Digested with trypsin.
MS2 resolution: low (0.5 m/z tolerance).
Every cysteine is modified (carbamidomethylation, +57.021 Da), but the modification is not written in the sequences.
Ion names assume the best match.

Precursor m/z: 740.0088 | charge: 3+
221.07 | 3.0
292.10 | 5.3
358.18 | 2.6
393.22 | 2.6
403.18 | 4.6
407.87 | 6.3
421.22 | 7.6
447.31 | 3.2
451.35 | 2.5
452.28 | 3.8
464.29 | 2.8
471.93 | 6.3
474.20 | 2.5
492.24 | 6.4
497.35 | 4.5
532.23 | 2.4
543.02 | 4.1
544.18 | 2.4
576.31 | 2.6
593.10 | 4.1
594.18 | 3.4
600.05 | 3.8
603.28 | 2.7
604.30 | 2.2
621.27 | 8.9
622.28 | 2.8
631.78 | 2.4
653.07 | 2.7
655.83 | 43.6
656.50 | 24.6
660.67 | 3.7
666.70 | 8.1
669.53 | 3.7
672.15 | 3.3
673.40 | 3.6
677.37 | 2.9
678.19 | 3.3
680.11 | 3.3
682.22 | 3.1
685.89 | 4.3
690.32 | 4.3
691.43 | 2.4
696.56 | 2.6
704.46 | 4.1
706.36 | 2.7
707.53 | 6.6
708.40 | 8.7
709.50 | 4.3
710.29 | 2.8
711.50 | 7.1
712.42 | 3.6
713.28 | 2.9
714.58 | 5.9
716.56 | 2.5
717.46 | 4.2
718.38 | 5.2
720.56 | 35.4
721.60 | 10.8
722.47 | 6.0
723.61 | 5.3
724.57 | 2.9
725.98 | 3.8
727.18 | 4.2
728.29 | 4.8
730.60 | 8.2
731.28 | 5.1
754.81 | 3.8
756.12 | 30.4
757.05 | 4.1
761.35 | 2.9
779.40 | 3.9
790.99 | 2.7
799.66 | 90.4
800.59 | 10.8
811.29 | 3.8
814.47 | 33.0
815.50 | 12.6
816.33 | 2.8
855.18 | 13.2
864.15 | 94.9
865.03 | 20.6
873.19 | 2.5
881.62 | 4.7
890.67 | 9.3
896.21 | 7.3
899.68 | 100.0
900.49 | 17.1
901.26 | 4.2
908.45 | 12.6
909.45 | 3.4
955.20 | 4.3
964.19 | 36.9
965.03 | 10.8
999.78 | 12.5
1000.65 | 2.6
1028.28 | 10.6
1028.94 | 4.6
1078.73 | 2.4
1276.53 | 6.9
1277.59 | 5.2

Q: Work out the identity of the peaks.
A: 717.46 y7; 814.47 y8; 655.83 y13(2+); 720.56 y14(2+); 756.12 y15(2+); 799.66 y16(2+); 864.15 y17(2+); 899.68 y18(2+); 964.19 y19(2+); 999.78 y20(2+); 666.70 y20(3+); 1028.28 y21(2+); 221.07 b2; 292.10 b3; 421.22 b4; 492.24 b5; 621.27 b6; 708.40 b7; 779.40 b8; 908.45 b9; 1276.53 b13; 855.18 y17-H2O(2+); 890.67 y18-H2O(2+); 403.18 b4-H2O; 474.20 b5-H2O; 690.32 b7-H2O; 761.35 b8-H2O; 622.28 b6 isotope; 691.43 b7-H2O isotope; 709.50 b7 isotope; 909.45 b9 isotope; 1277.59 b13 isotope

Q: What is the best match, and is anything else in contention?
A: YGAEAESAEPEAAKPGASPTER (99%)

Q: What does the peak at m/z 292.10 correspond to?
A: The ion b3 accounts for m/z 292.10: the first 3 residues (YGA), charge 1+.

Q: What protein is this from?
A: Btz domain-containing protein (CHLRE_10g456700v5, A0A2K3DBK7), residues 133 to 154.